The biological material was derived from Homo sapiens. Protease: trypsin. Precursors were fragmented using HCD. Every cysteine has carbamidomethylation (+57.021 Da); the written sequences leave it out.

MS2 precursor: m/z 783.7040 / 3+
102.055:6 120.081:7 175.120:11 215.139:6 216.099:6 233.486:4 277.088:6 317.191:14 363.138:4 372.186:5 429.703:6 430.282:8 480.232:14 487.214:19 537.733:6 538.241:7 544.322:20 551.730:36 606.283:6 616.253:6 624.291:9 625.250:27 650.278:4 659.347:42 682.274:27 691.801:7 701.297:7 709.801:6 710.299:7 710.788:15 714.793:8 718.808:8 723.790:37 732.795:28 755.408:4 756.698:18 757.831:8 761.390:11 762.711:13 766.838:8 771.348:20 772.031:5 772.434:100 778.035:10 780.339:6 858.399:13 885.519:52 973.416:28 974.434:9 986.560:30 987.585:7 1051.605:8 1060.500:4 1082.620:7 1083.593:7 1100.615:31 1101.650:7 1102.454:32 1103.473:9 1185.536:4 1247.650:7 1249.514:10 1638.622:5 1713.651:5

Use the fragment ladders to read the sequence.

A precursor at m/z 783.7040 with charge 3+ means a neutral mass of 2348.090 Da.

y ladder, read from the C-terminal end, beginning with water plus a proton (19.018):
y1 175.120: +156.102 = R
y3 317.191: +142.071 = a gap consistent with A + A
y4 430.282: +113.091 = L/I
y5 544.322: +114.040 = N
y6 659.347: +115.025 = D
y7 772.434: +113.087 = L/I
y8 885.519: +113.085 = L/I
y9 986.560: +101.041 = T
y10 1100.615: +114.055 = N
y11 1247.650: +147.035 = M(+15.99)
What is left from the last y ion to MH+: 1101.45 = a gap of unknown composition

With a proton (1.007) as the starting point, the b ladder from the N-terminus reads:
b? 480.232: +479.225 = a gap of unknown composition
b? 624.291: +144.059 = a gap, perhaps G + S
b? 771.348: +147.057 = F
b? 858.399: +87.051 = S
b? 973.416: +115.017 = D
b? 1102.454: +129.038 = E

What the steps support is [479.225 Da][144.059 Da]FSDEM(ox)NTLLDNL[142.071 Da]R; they leave the rest open. L stands for leucine or isoleucine, which have the same mass.

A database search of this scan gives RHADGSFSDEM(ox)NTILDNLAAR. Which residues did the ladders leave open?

Gap 479.225 -> RHAD (479.224)
Gap 144.059 -> GS (144.053)
Gap 142.071 -> AA (142.074)
Whole peptide: calculated 2348.082 Da, measured 2348.090.

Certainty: 99%
Matched peaks: 102.055 is Imm-E; 120.081 is Imm-F; 175.120 is y1; 215.139 is int(TI); 216.099 is int(NT); 277.088 is int(EM(ox)); 317.191 is y3; 429.703 is b8^2+; 430.282 is y4; 480.232 is b4; 487.214 is b9^2+; 544.322 is y5; 551.730 is b10^2+; 606.283 is b6-H2O; 616.253 is b11-H2O^2+; 624.291 is b6; 625.250 is b11^2+; 659.347 is y6; 682.274 is b12^2+; 723.790 is b13-H2O^2+; 732.795 is b13^2+; 755.408 is y7-NH3; 771.348 is b7; 772.434 is y7; 778.035 is precursor-NH3^3+; 780.339 is b14-H2O^2+; 858.399 is b8; 885.519 is y8; 973.416 is b9; 986.560 is y9; 1083.593 is y10-NH3; 1100.615 is y10; 1102.454 is b10; 1247.650 is y11; 1249.514 is b11